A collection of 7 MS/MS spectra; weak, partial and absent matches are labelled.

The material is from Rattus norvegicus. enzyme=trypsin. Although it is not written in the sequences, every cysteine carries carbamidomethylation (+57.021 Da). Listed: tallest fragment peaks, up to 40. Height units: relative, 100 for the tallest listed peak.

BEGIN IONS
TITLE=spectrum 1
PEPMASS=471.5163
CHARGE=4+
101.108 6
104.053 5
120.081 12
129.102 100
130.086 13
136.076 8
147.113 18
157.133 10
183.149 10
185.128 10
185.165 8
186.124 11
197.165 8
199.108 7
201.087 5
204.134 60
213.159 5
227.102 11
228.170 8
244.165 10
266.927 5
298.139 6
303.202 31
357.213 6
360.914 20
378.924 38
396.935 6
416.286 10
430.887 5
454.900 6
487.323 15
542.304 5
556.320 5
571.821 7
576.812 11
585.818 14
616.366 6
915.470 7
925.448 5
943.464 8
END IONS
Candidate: KVLMDGVRPSSPEALVGK - near certain
Chemical formula: C82H143N23O25S; Taxon: Rattus norvegicus; Residues whose order the peaks leave open: K1-V2, L3-S10
Peak assignments:
| m/z | ion |
|---|---|
| 101.11 | a1 |
| 104.05 | immonium M |
| 129.10 | y1-18 |
| 130.09 | y1-17 |
| 147.11 | y1 |
| 157.13 | int. AL-28 |
| 185.13 | int. AL |
| 185.17 | int. VL-28 |
| 186.12 | y2-18 |
| 199.11 | int. PE-28 |
| 201.09 | int. EA |
| 204.13 | y2 |
| 213.16 | int. VL |
| 227.10 | int. PE |
| 228.17 | b2 |
| 244.17 | y5^2 |
| 298.14 | int. PEA |
| 303.20 | y3 |
| 357.21 | y7^2 |
| 416.29 | y4 |
| 487.32 | y5 |
| 542.30 | b10^2 |
| 576.81 | b11-18^2 |
| 585.82 | b11^2 |
| 616.37 | y6 |

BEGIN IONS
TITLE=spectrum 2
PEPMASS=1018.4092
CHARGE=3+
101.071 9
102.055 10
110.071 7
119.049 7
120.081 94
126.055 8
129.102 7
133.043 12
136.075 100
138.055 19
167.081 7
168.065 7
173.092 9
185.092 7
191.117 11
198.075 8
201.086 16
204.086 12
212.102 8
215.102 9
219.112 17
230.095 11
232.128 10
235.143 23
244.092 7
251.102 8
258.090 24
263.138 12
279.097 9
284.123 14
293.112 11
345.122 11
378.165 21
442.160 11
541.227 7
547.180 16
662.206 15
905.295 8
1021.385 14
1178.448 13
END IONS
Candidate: VYDYYETDEVAFAEYSSPCSSDDQNV - toss-up
Peak assignments:
| m/z | ion |
|---|---|
| 101.07 | immonium Q |
| 102.06 | immonium E |
| 120.08 | immonium F |
| 133.04 | immonium C(cam) |
| 136.08 | immonium Y |
| 167.08 | int. SP-18 |
| 173.09 | int. AE-28 |
| 185.09 | int. SP |
| 191.12 | int. AF-28 |
| 201.09 | int. AE |
| 215.10 | y2-17 |
| 219.11 | int. AF |
| 230.10 | int. PC-28 |
| 232.13 | y2 |
| 235.14 | a2 |
| 244.09 | int. DQ |
| 251.10 | int. YS |
| 258.09 | int. PC |
| 263.14 | b2 |
| 279.10 | int. YD |
| 293.11 | int. YE |
| 345.12 | int. SPC |
| 378.17 | b3 |
| 442.16 | int. YDY |
| 541.23 | b4 |
| 547.18 | int. PCSSD |
| 662.21 | int. PCSSDD |
| 1021.39 | y9 |
| 1178.45 | b9 |

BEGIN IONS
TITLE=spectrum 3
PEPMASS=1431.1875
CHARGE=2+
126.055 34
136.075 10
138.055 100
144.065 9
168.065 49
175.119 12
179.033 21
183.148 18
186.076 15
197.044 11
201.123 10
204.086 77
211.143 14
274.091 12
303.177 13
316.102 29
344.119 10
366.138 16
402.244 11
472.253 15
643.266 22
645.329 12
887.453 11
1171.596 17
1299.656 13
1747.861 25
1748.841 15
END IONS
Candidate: DINDNAPIFNPSTYQGQVLENEVGAR - very likely
Chemical formula: C123H189N35O44; Taxon: Rattus norvegicus; Residues whose order the peaks leave open: D1-A6, P7-N10, P11-Y14, G16-V18, L19-E20, N21-E22, G24-A25
Peak assignments:
| m/z | ion |
|---|---|
| 136.08 | immonium Y |
| 175.12 | y1 |
| 201.12 | a2 |
| 303.18 | y3 |
| 344.12 | int. NDN |
| 402.24 | y4 |
| 472.25 | int. PIFN |
| 643.27 | b6 |
| 645.33 | y6 |
| 887.45 | y8 |
| 1171.60 | y11 |
| 1299.66 | y12 |
| 1747.86 | y16 |

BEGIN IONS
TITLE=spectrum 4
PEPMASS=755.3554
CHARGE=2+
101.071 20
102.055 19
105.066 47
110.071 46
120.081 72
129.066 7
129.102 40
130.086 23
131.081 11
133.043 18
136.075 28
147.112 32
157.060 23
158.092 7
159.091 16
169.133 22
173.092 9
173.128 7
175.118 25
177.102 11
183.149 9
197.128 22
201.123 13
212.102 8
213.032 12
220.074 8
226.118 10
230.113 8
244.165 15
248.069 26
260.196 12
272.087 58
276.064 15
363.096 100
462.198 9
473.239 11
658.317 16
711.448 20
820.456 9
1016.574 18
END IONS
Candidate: SCDMPVFENAVIK - near certain
Chemical formula: C65H104N16O21S2; Taxon: Rattus norvegicus; Residues whose order the peaks leave open: S1-C2, P5-V6, F7-V11
Peak assignments:
| m/z | ion |
|---|---|
| 102.06 | immonium E |
| 120.08 | immonium F |
| 129.10 | y1-18 |
| 130.09 | y1-17 |
| 133.04 | immonium C(cam) |
| 147.11 | y1 |
| 220.07 | a2 |
| 248.07 | b2 |
| 260.20 | y2 |
| 363.10 | b3 |
| 462.20 | int. FENA |
| 473.24 | int. PVFE |
| 658.32 | int. PVFENA |
| 820.46 | y7 |
| 1016.57 | y9 |

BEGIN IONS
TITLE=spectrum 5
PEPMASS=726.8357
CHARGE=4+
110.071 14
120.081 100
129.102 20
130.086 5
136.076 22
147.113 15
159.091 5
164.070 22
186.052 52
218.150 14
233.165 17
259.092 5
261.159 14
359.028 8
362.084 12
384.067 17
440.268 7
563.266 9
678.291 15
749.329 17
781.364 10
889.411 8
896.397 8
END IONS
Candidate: FLEEVKNNYHSEAFSVNFADSEEAK - very likely
Chemical formula: C129H186N32O45; Residues whose order the peaks leave open: F1-L2, E3-A13, F14-N17, S21-E23
Peak assignments:
| m/z | ion |
|---|---|
| 110.07 | immonium H |
| 120.08 | immonium F |
| 129.10 | y1-18 |
| 130.09 | y1-17 |
| 136.08 | immonium Y |
| 147.11 | y1 |
| 218.15 | y2 |
| 233.17 | a2 |
| 259.09 | int. EE |
| 261.16 | b2 |
| 563.27 | y5 |
| 678.29 | y6 |
| 749.33 | y7 |
| 781.36 | b13^2 |
| 889.41 | b15-18^2 |
| 896.40 | y8 |

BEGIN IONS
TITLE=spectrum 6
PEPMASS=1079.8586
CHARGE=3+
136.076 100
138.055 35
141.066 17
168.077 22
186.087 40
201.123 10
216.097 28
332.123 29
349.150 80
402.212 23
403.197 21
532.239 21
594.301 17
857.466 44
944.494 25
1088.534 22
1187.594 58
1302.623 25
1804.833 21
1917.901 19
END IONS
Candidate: QGYVTNTGEISGIITCLQDGWSPRPSCIK - very likely
Chemical formula: C139H221N39O46S2; Taxon: Rattus norvegicus; Residues whose order the peaks leave open: Q1-G2, V4-I13, T15-Q18, G20-W21, P23-K29
Peak assignments:
| m/z | ion |
|---|---|
| 136.08 | immonium Y |
| 168.08 | b2-18 |
| 186.09 | b2 |
| 201.12 | int. VT |
| 216.10 | int. TN |
| 332.12 | b3-17 |
| 349.15 | b3 |
| 403.20 | y3-17 |
| 532.24 | b5-17 |
| 594.30 | y10^2 |
| 857.47 | y7 |
| 944.49 | y8 |
| 1187.59 | y10 |
| 1302.62 | y11 |
| 1804.83 | y15 |
| 1917.90 | y16 |

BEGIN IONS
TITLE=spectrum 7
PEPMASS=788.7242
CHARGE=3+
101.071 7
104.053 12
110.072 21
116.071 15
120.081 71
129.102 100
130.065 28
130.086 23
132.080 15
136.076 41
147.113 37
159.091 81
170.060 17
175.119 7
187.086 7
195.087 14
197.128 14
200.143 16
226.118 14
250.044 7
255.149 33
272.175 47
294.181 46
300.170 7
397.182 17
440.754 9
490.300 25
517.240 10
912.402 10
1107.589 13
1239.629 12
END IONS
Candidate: WLSDKWFYMGAAFRDPVFK - very likely
Chemical formula: C116H158N26O26S; Taxon: Rattus norvegicus; Residues whose order the peaks leave open: W1-L2, S3-M9, G10-D15
Peak assignments:
| m/z | ion |
|---|---|
| 104.05 | immonium M |
| 120.08 | immonium F |
| 129.10 | y1-18 |
| 130.09 | y1-17 |
| 136.08 | immonium Y |
| 147.11 | y1 |
| 159.09 | immonium W |
| 197.13 | y3^2 |
| 272.18 | a2 |
| 294.18 | y2 |
| 300.17 | b2 |
| 490.30 | y4 |
| 517.24 | int. SDKW |
| 1107.59 | y10 |